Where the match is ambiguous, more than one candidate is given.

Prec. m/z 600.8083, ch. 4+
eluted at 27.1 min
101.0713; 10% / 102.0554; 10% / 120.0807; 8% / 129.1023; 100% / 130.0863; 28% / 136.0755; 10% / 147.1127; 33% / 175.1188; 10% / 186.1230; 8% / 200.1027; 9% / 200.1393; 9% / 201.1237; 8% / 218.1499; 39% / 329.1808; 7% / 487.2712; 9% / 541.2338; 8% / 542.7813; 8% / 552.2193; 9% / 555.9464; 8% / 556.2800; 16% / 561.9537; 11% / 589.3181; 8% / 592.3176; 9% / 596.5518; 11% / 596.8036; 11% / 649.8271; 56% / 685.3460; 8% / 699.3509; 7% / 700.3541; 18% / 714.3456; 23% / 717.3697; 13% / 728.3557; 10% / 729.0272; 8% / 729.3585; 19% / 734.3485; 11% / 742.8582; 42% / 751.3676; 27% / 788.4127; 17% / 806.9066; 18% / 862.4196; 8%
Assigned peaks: 147.11 y1, 218.15 y2, 589.32 y5, 717.37 y6, 788.41 y7, 487.27 y9²⁺, 729.36 b6, 592.32 b10²⁺, 649.83 b11²⁺, 714.35 b12²⁺, 742.86 b13²⁺, 806.91 b14²⁺, 561.95 b15³⁺, 685.35 b18³⁺, 728.36 b19³⁺, 129.10 y1-H2O, 130.09 y1-NH3, 200.14 y2-H2O, 201.12 y2-NH3, 329.18 y3-H2O, 700.35 y6-NH3, 542.78 y10-H2O²⁺, 734.35 b13-NH3²⁺, 101.07 a1, 596.55 parent-NH3⁴⁺, 186.12 int(GK), 200.10 int(AQ), 102.06 imm(E), 596.80 parent-NH3⁴⁺+i
Proposed peptide: QSRLDELRGQDEGKAQELEAK
Confidence: 99%
Chemical formula: C98H166N32O38 | Monoisotopic mass: 2399.2041 Da | Precursor mass error: +0.0 ppm | Bond coverage: 11 of 20 | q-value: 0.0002 | Organism: Homo sapiens | Order not shown by the fragments: Q1-E6, L7-Q10, E17-L18

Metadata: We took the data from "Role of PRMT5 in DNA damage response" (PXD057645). The sample was sourced from Homo sapiens. The protease used was trypsin. Instrument: Orbitrap Exploris 240, HCD.